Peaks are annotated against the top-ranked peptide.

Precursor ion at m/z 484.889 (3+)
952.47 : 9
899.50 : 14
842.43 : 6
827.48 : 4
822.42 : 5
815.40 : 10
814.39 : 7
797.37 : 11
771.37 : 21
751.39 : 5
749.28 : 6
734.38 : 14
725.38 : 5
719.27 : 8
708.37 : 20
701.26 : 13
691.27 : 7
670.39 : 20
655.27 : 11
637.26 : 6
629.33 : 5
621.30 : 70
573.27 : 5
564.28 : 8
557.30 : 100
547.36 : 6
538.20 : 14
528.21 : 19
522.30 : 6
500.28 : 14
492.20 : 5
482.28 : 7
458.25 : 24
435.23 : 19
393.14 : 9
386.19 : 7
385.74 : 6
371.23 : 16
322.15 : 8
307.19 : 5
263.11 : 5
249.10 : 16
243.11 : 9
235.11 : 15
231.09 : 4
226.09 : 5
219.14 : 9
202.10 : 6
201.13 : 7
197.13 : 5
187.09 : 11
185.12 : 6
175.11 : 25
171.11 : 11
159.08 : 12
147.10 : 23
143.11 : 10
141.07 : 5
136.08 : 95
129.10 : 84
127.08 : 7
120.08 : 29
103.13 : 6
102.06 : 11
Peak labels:
  136.08 immonium Y
  322.15 y2+
  393.14 b4+
  435.23 y3+
  500.28 y4-CH4SO+
  538.20 b5-H2O+
  557.30 y5-CH4SO+
  564.28 y4+
  621.30 y5+
  655.27 b6-CH4SO+
  670.39 y6-CH4SO+
  701.26 b6-H2O+
  719.27 b6+
  734.38 y6+
Potential peptides: {"M[Oxidation]TSGYYLGEIM[Oxidation]R": 0.99}
PTMs: oxidation on M1 and oxidation on M11 | Chemical formula: C62H97N15O21S2 | Calculated monoisotopic mass: 1451.6425 Da | Matched intensity: 41% | Bond coverage: 6 of 11 | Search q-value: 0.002 | Residues whose order the peaks leave open: M1-G4, M11-R12

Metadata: Cleaved with trypsin.